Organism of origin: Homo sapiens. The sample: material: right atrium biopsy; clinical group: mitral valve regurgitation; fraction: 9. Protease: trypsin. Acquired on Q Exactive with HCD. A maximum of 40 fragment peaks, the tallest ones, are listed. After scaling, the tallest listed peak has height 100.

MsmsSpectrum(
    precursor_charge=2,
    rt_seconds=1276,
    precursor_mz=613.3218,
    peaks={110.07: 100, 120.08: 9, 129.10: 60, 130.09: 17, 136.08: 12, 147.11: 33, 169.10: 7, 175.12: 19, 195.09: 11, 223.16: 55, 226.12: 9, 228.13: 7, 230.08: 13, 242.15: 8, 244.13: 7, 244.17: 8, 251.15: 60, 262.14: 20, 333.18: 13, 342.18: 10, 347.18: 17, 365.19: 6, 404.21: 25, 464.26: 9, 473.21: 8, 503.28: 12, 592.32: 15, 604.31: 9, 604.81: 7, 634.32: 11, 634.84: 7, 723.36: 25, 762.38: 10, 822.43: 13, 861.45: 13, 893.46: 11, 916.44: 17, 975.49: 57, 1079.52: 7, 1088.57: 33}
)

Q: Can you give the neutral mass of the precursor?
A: It is 1224.629 Da, since (m/z − 1.00728) × 2 gives that value.

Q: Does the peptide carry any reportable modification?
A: No reportable modification.

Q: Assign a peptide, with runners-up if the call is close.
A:
1) HLNVQMVAADK (almost certain, 99%)

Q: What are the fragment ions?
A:
110.07,immonium H
129.10,y1-18
130.09,y1-17
147.11,y1
223.16,a2
228.13,int(LN)
242.15,int(VAA)
244.13,y2-18
251.15,b2
262.14,y2
333.18,y3
342.18,int(NVQ)
347.18,b3-18
365.19,b3
404.21,y4
464.26,b4
473.21,int(NVQM)
503.28,y5
592.32,b5
604.31,parent-18^2+
604.81,parent-17^2+
634.32,y6
723.36,b6
762.38,y7
822.43,b7
861.45,y8
893.46,b8
975.49,y9
1079.52,b10
1088.57,y10

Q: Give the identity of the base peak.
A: m/z 110.07 corresponds to immonium H, i.e. the immonium ion of histidine.

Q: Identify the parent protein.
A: Voltage-dependent L-type calcium channel subunit beta-2 (CACNB2, Q08289), residues 418 to 428.

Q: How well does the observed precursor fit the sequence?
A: Theory gives m/z 613.3215; the error is then +0.5 ppm.